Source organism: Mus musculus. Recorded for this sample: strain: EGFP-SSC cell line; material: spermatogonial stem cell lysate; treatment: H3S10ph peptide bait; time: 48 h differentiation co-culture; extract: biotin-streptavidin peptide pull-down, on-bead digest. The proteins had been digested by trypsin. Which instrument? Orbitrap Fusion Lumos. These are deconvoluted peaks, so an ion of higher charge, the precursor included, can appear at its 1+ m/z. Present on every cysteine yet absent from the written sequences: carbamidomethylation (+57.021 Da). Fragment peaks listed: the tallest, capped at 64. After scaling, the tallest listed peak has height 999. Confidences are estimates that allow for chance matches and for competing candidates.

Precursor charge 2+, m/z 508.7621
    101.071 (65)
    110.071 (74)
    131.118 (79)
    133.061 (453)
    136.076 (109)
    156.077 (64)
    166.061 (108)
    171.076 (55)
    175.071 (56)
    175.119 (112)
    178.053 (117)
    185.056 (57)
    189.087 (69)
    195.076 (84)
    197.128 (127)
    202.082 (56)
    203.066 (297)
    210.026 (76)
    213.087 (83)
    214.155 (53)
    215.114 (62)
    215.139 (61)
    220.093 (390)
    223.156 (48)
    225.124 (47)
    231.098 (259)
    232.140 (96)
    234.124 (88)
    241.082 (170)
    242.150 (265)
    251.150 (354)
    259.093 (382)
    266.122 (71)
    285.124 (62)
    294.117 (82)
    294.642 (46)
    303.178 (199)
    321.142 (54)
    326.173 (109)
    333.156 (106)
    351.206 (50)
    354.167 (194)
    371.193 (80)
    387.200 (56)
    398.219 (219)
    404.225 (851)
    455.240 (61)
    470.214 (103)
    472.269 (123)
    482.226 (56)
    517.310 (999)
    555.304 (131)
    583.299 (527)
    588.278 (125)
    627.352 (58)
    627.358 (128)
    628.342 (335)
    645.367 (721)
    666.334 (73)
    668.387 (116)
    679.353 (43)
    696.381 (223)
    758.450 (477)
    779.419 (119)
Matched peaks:
101.07	immonium Q
110.07	immonium H
133.06	y1
202.08	y2-H2O
203.07	y2-NH3
220.09	y2
223.16	a2
251.15	b2
321.14	y3
333.16	int(FGQ)
398.22	b3
455.24	b4
470.21	int(HFGQ)
555.30	a5
583.30	b5
668.39	a6
679.35	b6-NH3
696.38	b6
779.42	b7-H2O
Match: IHFGQITSN (99%)
Modifications: none; Calculated monoisotopic mass: 1015.5087 Da; Error: +0.9 ppm; Intensity explained: 31%; Bond coverage: 7 of 8; Peptide ends: one end was not made by the enzyme